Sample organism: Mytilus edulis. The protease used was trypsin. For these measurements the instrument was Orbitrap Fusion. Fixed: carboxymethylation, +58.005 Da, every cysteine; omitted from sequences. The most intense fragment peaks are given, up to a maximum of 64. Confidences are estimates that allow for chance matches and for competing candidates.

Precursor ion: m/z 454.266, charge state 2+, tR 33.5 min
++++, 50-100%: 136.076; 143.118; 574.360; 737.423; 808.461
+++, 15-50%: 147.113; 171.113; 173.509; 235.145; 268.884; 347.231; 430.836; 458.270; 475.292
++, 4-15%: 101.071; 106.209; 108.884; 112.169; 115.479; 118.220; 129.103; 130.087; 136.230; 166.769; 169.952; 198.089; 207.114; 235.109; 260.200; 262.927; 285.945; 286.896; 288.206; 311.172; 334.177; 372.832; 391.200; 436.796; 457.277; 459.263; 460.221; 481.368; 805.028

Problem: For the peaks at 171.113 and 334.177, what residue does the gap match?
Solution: gap=163.064; residue=tyrosine (Y); residue mass=163.063

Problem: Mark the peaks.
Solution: 147.113 y1 +K | 260.200 y2 +L | 347.231 y3 +S | 475.292 y4 +Q | 574.360 y5 +V | 737.423 y6 +Y | 808.461 y7 +A | 171.113 b2 +VA | 334.177 b3 +Y | 129.103 y1-H2O | 130.087 y1-NH3 | 457.277 y4-H2O | 143.118 a2 | 207.114 internal-AY-CO | 235.109 internal-AY | 391.200 internal-YVQ | 101.071 immonium Q | 136.076 immonium Y

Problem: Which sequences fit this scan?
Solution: VAYVQSLK
Assignment confidence: near certain, 99%
Close rivals: -

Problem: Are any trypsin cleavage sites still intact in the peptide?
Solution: Zero.

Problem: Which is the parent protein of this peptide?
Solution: Uncharacterized protein C16G5.07c,Stomatin-like protein 2, mitochondrial (MEDL_5440, A0A8S3Q175), residues 72 to 79.